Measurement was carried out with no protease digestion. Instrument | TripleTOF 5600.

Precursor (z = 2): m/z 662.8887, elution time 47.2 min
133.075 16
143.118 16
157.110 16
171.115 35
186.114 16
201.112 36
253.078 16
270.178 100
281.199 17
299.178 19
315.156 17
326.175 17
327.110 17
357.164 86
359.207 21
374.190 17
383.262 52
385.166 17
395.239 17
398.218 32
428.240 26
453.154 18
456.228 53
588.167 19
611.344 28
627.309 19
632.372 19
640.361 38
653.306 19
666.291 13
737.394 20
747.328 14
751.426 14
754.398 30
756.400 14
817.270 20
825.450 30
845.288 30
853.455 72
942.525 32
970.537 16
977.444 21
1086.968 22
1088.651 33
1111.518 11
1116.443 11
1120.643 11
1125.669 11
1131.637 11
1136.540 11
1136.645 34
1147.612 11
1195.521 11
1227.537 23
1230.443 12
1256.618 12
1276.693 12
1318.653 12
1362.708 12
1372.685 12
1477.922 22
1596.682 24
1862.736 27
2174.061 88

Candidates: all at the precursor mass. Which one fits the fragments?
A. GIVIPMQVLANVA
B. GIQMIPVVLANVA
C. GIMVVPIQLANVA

Choice A (GIVIPMQVLANVA).

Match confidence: 99%
Peak labels:
- a2, 143.118
- b2, 171.115
- b3, 270.178
- y4-NH3, 357.164
- y4, 374.190
- b4, 383.262
- internal PMQV, 456.228
- b6, 611.344
- y9, 942.525
- b11, 1136.645